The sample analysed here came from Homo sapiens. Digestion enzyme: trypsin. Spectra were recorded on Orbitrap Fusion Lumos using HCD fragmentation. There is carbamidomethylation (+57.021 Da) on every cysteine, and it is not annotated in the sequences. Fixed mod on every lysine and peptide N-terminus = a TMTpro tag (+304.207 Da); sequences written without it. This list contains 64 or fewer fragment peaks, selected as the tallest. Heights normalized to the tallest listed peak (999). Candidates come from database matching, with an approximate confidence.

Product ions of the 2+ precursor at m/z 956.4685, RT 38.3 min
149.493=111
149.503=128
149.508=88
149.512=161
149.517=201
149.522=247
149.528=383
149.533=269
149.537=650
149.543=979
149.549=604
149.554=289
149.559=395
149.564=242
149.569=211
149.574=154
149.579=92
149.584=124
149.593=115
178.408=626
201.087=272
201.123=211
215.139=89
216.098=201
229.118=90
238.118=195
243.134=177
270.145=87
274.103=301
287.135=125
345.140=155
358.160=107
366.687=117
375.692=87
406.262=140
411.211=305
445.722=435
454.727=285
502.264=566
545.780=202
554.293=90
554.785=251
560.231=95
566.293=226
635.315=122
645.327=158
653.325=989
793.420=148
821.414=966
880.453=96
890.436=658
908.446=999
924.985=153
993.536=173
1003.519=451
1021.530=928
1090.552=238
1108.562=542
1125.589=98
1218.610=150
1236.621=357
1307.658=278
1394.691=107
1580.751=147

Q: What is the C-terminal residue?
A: Alanine, symbol A.

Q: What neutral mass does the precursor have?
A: Neutral mass: 1910.922 Da; formula: (m/z − 1.00728) × 2.

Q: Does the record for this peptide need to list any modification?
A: No, none to report.

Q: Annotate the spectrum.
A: {"b1 +T": 406.262, "b2 +C": 566.293, "b3 +S": 653.325, "b5 +PA": 821.414, "b6 +S": 908.446, "b7 +L": 1021.530, "b8 +S": 1108.562, "b9 +Q": 1236.621, "b10 +A": 1307.658, "b11 +S": 1394.691, "b13 +AD": 1580.751, "y2-H2O": 201.087, "b3-H2O": 635.315, "b6-H2O": 890.436, "b7-H2O": 1003.519, "b8-H2O": 1090.552, "b9-H2O": 1218.610, "a5": 793.420, "a6": 880.453, "a7": 993.536, "internal SL": 201.123, "internal LE-CO": 215.139, "internal SQ": 216.098, "internal DL": 229.118, "internal LE": 243.134, "internal SAD": 274.103, "internal SQA": 287.135, "internal ASAD": 345.140, "internal DLE": 358.160}

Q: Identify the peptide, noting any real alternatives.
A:
* TCSPASLSQASADLEA	99%

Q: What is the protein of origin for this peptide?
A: E3 ubiquitin/ISG15 ligase TRIM25 (TRIM25, Q14258), residues 185 to 200.